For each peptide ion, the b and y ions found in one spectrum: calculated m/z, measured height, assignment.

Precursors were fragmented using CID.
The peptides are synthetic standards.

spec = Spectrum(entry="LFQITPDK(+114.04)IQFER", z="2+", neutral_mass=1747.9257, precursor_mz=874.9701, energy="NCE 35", mass=[261.160,304.162,389.218,451.230,502.302,525.272,529.287,573.799,579.289,585.830,603.350,624.323,649.859,680.865,692.373,700.403,723.393,744.894,787.914,815.430,818.428,934.510,1049.537,1057.568,1146.590,1170.652,1247.638,1298.710,1360.722,1445.779,1488.781,1574.821], abundance=[0.02,0.02,0.23,0.04,0.10,0.02,0.03,0.16,0.11,0.08,0.16,0.09,0.02,0.04,0.09,0.04,0.02,0.21,0.08,0.05,0.16,0.10,0.08,0.03,1.00,0.08,0.48,0.03,0.12,0.01,0.01,0.04], annotation=["b2","y2","b3","y3","b4","y7^2+","b8^2+","y8^2+","y4","b9^2+","b5","y9^2+","b10^2+","y10^2+","y5","b6","b11^2+","y11^2+","b12^2+","b7","y12^2+","y6","y7","b8","y8","b9","y9","b10","y10","b11","y11","b12"])

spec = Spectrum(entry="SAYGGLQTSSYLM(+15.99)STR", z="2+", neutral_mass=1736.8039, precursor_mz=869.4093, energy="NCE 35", mass=[276.167,322.140,363.199,379.161,436.183,510.234,531.250,549.267,595.280,623.318,651.822,677.325,680.332,708.843,778.373,786.381,790.375,825.893,873.413,952.437,960.445,1061.493,1115.500,1189.552,1228.584,1302.636,1359.657,1375.620,1416.679,1462.652,1563.700], abundance=[0.02,0.02,0.21,0.02,0.04,0.25,0.18,0.17,0.02,0.32,0.01,0.18,0.01,0.21,0.17,0.31,0.59,0.02,0.16,0.06,0.74,1.00,0.07,0.73,0.10,0.10,0.13,0.11,0.14,0.03,0.03], annotation=["y2","b3","y3","b4","b5","y4","y9^2+","b6","y10^2+","y5","y11^2+","b7","y12^2+","y13^2+","b8","y6","y14^2+","y15^2+","y7","b10","y8","y9","b11","y10","b12","y11","y12","b13","y13","b14","b15"])

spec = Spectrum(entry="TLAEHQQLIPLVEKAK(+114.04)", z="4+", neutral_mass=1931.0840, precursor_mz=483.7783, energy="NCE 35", mass=[215.139,261.156,286.176,295.169,300.183,332.193,337.878,344.703,401.245,404.701,415.219,418.259,449.771,460.288,461.243,506.313,517.785,534.307,549.646,552.278,557.986,562.856,566.311,573.325,589.330,611.019,622.854,626.885,672.388,680.336,688.399,690.914,736.909,801.483,898.536,921.479,1034.563], abundance=[0.23,0.03,0.05,0.02,0.02,0.04,0.01,0.09,0.02,0.02,0.02,0.02,0.79,0.11,0.10,0.07,0.15,0.03,0.05,0.04,0.05,0.04,0.16,1.00,0.27,0.05,0.14,0.01,0.02,0.01,0.15,0.02,0.01,0.03,0.22,0.03,0.04], annotation=["b2","y1","b3","y4^2+","y7^3+","y2","y8^3+","y5^2+","y6^2+","b7^2+","b4","y10^3+","y7^2+","y3","b8^2+","y8^2+","b9^2+","b14^3+","y13^3+","b5","b15^3+","y9^2+","b10^2+","y14^3+","y4","y15^3+","b11^2+","y10^2+","b12^2+","b6","y5","y11^2+","b13^2+","y6","y7","b8","b9"])

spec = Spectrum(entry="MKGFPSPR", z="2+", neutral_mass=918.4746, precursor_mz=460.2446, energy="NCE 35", mass=[175.119,260.143,272.172,317.164,359.204,394.724,456.257,464.233,603.325,660.346,788.441], abundance=[0.02,0.17,0.03,0.03,0.02,0.15,0.15,0.01,0.08,1.00,0.05], annotation=["y1","b2","y2","b3","y3","y7^2+","y4","b4","y5","y6","y7"])

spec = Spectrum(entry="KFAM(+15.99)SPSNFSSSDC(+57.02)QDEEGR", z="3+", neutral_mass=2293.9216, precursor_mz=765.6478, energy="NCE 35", mass=[232.140,276.171,339.668,347.208,361.183,367.159,383.184,440.205,447.175,490.226,494.243,504.688,513.739,548.204,557.255,581.275,591.720,600.771,605.253,635.236,644.287,678.328,701.801,708.770,733.311,781.816,809.308,845.845,857.834,879.403,893.342,901.350,903.359,967.880,974.868,1008.369,1010.386,1026.471,1032.401,1060.912,1083.921,1095.401,1113.503,1182.433,1200.535,1269.465,1287.567,1402.594], abundance=[0.08,0.04,0.03,0.04,0.18,0.03,0.04,0.06,0.17,0.19,0.12,0.17,0.19,0.50,0.21,0.12,0.47,0.19,0.33,0.50,0.22,0.10,0.43,0.17,1.00,0.14,0.04,0.18,0.22,0.17,0.28,0.15,0.18,0.17,0.07,0.53,0.10,0.22,0.36,0.06,0.06,0.35,0.21,0.28,0.11,0.17,0.10,0.03], annotation=["y2","b2","b6^2+","b3","y3","y6^2+","b7^2+","b8^2+","y7^2+","y4","b4","y8^2+","b9^2+","y9^2+","b10^2+","b5","y10^2+","b11^2+","y5","y11^2+","b12^2+","b6","b13^2+","y12^2+","y6","b14^2+","y14^2+","b15^2+","y15^2+","b8","y7","y16^2+","b16^2+","b17^2+","y17^2+","y8","y18^2+","b9","b18^2+","b19^2+","y19^2+","y9","b10","y10","b11","y11","b12","b13"])

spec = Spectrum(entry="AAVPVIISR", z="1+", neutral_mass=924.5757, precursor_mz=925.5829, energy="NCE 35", mass=[262.151,339.203,375.235,438.271,488.319,551.355,587.388,664.439,684.440,751.471,783.509,854.546], abundance=[0.03,0.53,0.16,0.47,0.25,0.88,0.05,0.36,1.00,0.12,0.22,0.10], annotation=["y2","b4","y3","b5","y4","b6","y5","b7","y6","b8","y7","y8"])

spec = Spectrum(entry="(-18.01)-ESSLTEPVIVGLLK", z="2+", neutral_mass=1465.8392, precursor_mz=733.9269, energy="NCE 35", mass=[260.197,371.265,399.187,430.302,500.235,529.371,534.837,591.379,629.278,634.895,642.455,825.399,838.576,938.483,967.619,1037.551,1068.666,1094.573,1207.657,1320.741], abundance=[0.02,0.05,0.09,0.11,0.20,0.10,0.01,0.02,0.12,0.02,0.07,0.04,1.00,0.07,0.33,0.10,0.15,0.01,0.04,0.02], annotation=["y2","y7^2+","b4","y4","b5","y5","y10^2+","y11^2+","b6","y12^2+","y6","b8","y8","b9","y9","b10","y10","b11","b12","b13"])

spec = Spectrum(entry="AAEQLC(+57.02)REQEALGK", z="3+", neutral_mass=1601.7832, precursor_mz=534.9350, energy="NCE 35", mass=[204.134,272.124,317.218,388.255,400.183,415.203,465.754,479.724,513.267,517.298,543.753,545.769,602.311,608.275,643.793,645.357,666.340,673.297,700.335,728.846,730.862,766.380,774.399,958.441], abundance=[0.02,0.03,0.02,0.07,0.05,0.03,0.22,0.11,0.13,0.12,0.06,0.43,0.36,0.05,0.04,0.05,0.42,0.03,0.04,0.02,1.00,0.11,0.05,0.02], annotation=["y2","b3","y3","y4","b4","b7^2+","y8^2+","b8^2+","b5","y5","b9^2+","y9^2+","y10^2+","b10^2+","b11^2+","y6","y11^2+","b6","b12^2+","b13^2+","y12^2+","y13^2+","y7","b8"])